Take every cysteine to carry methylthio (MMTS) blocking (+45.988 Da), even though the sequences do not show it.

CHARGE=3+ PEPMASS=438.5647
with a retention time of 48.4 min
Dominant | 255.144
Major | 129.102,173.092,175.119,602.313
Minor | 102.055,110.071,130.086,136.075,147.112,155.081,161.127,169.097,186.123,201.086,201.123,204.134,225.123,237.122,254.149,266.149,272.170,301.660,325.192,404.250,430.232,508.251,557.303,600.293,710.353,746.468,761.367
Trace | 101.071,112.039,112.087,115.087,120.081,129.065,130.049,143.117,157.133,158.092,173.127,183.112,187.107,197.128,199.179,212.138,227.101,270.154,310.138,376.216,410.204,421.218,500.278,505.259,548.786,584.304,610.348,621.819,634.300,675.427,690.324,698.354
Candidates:
1) AENLRNPDSLGK - 99%
Molecular formula: C54H92N18O20
Monoisotopic mass: 1312.6735 Da
Share of listed intensity explained: 36%
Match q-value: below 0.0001
Source protein: Tricalbin-2 (TCB2, P48231)
Protein's organism: Saccharomyces cerevisiae
Observed mass: 1312.672 Da
Order not shown by the fragments: L4-R5, P7-D8, S9-L10
Labelled peaks:
m/z 147.112: y1
m/z 204.134: y2
m/z 404.250: y4
m/z 500.278: y9++
m/z 557.303: y10++
m/z 621.819: y11++
m/z 201.086: b2
m/z 584.304: b5
m/z 698.354: b6
m/z 129.102: y1-H2O
m/z 130.086: y1-NH3
m/z 186.123: y2-H2O
m/z 187.107: y2-NH3
m/z 548.786: y10-NH3++
m/z 410.204: b4-H2O
m/z 173.092: a2
m/z 102.055: immonium E
m/z 112.087: immonium R-NH3

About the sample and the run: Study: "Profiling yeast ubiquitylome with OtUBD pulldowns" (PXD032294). Taxonomy: Saccharomyces cerevisiae. The sample: material: whole cell lysate, affinity pulldown eluate; medium: YPD; time: mid-exponential phase. Digestion: trypsin. Source instrument: Q Exactive.